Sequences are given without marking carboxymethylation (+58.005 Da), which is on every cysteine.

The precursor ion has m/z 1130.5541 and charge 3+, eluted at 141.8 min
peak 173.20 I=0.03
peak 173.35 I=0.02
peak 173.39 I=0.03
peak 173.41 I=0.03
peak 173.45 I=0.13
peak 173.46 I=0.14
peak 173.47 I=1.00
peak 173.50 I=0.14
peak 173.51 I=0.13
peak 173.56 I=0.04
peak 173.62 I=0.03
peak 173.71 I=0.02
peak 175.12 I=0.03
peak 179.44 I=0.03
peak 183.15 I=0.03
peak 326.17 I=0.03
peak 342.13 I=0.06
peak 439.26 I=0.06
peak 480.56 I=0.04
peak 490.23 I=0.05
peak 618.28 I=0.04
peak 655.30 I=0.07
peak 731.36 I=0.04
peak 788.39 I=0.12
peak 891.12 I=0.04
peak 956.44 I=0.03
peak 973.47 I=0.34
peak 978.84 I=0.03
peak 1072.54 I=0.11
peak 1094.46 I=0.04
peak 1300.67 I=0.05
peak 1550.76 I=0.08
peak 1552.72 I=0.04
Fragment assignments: y1 +R 175.12, y4 +EGE 490.23, y5 +Q 618.28, y6 +L 731.36, y7 +G 788.39, y9 +GQ 973.47, y10 +V 1072.54, y12 +DL 1300.67, b3 +VEP 326.17, b4 +I 439.26, b14 1550.76, y9-NH3 956.44, internal PDE 342.13, internal PDEVVD 655.30
Candidate: VEPIPWNQAEGDLTPDEVVDLVGQGLQEGER, highly likely, 90%
Mods: none
Formula: C147H229N39O53
Precursor error: -0.5 ppm
Matched intensity: 36%
Bond coverage: 11 of 30
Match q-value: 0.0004
Measured neutral mass: 3388.640 Da
Stretches of unproven order: V1-P3, P5-T14, P15-V19, D20-L21, G23-Q24, E28-E30

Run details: Sample species: Sus scrofa. Digest: trypsin. These spectra were measured on Orbitrap Fusion.